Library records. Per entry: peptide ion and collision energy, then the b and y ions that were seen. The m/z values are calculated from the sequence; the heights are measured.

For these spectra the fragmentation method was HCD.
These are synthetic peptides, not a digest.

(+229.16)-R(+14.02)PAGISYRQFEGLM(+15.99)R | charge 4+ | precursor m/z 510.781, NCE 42
175.1190 24.0 y1
200.6471 6.0 b1++
284.6920 1.0 b3++
313.2028 3.0 b4++
369.7448 5.0 b5++
382.2311 11.0 b8+++
400.2870 2.0 b1
413.2608 21.0 b6++
424.9173 3.0 b9+++
473.9401 2.0 b10+++
492.2599 3.0 y4
494.7925 100.0 b7++
516.9543 10.0 b11+++
535.9615 21.0 b12+++
572.8431 10.0 b8++
573.6562 5.0 b13+++
621.3025 2.0 y5
625.3983 1.0 b4
651.8166 1.0 y10++
738.4824 1.0 b5
774.9279 2.0 b11++
803.4386 7.0 b12++
825.5144 2.0 b6
859.9806 1.0 b13++

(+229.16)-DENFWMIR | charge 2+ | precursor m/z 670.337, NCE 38
175.1190 100.0 y1
288.2030 11.0 y2
345.1971 35.0 b1
419.2435 10.0 y3
474.2397 20.0 b2
588.2827 47.0 b3
605.3228 10.0 y4
735.3511 100.0 b4
752.3912 9.0 y5
866.4341 19.0 y6
921.4304 55.0 b5
995.4767 33.0 y7
1052.4708 33.0 b6

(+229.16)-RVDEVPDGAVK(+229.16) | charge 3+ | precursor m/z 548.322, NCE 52
193.6393 11.0 b1++
243.1735 2.0 b2++
300.6870 100.0 b3++
365.2083 11.0 b4++
376.2757 23.0 y1
386.2713 7.0 b1
475.3441 7.0 y2
485.3397 2.0 b2
520.7823 1.0 b7++
546.3813 1.0 y3
600.3667 13.0 b3
603.4027 5.0 y4
718.4297 3.0 y5
729.4092 5.0 b4

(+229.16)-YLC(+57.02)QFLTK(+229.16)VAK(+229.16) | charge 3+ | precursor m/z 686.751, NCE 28
376.2757 63.0 y1
393.2336 54.0 b1
447.3128 70.0 y2
452.3232 43.0 y4++
502.8470 40.0 y5++
506.3176 45.0 b2
546.3813 44.0 y3
559.3891 39.0 y6++
632.9233 32.0 y7++
666.3483 24.0 b3
696.9526 18.0 y8++
756.9361 74.0 b8++
776.9679 57.0 y9++
794.4068 21.0 b4
806.4703 100.0 b9++
833.5099 48.0 y10++
841.9888 45.0 b10++
941.4752 19.0 b5

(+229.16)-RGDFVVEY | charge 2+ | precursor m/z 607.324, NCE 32
182.0812 26.0 y1
311.1237 6.0 y2
353.1977 23.0 b4++
402.7319 47.0 b5++
410.1922 2.0 y3
452.2661 62.0 b6++
516.7874 100.0 b7++
558.3197 15.0 b3
705.3881 14.0 b4
804.4565 51.0 b5
903.5250 35.0 b6
1032.5675 22.0 b7

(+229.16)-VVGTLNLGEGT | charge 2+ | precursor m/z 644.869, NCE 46
120.0655 11.0 y1
177.0870 6.0 y2
329.2386 61.0 b1
428.3070 36.0 b2
485.3285 43.0 b3
586.3762 100.0 b4
699.4603 34.0 b5
813.5032 43.0 b6

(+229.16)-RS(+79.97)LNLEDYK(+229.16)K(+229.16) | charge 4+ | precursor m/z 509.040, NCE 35
193.6393 18.0 b1++
277.1385 54.0 b2++
367.2704 13.0 y2++
376.2757 31.0 y1
386.2713 6.0 b1
390.7020 62.0 b4++
447.2440 17.0 b5++
448.8021 92.0 y3++
506.3156 99.0 y4++
511.7653 17.0 b6++
553.2953 5.0 b9+++
570.8369 100.0 y5++
627.3789 71.0 y6++
684.4004 42.0 y7++
740.9424 28.0 y8++

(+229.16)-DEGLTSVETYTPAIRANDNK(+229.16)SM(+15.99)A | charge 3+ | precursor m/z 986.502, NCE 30
345.1971 28.0 b1
474.2397 22.0 b2
531.2612 9.0 b3
644.3453 20.0 b4
681.3802 4.0 y4
745.3929 17.0 b5
766.9062 10.0 y12++
795.4232 34.0 y5
832.4250 13.0 b6
931.4934 15.0 b7
931.9885 11.0 b15++
949.4856 17.0 y15++
967.5071 5.0 b16++
1014.0069 9.0 y16++
1024.4930 5.0 y7
1060.5360 24.0 b8
1063.5411 8.0 y17++
1082.0420 100.0 b18++
1095.5302 5.0 y8
1107.0571 5.0 y18++
1139.0635 4.0 b19++
1157.5809 7.0 y19++
1161.5836 5.0 b9
1242.6337 12.0 y21++
1324.6470 5.0 b10
1361.2084 4.0 b21++
1425.6947 6.0 b11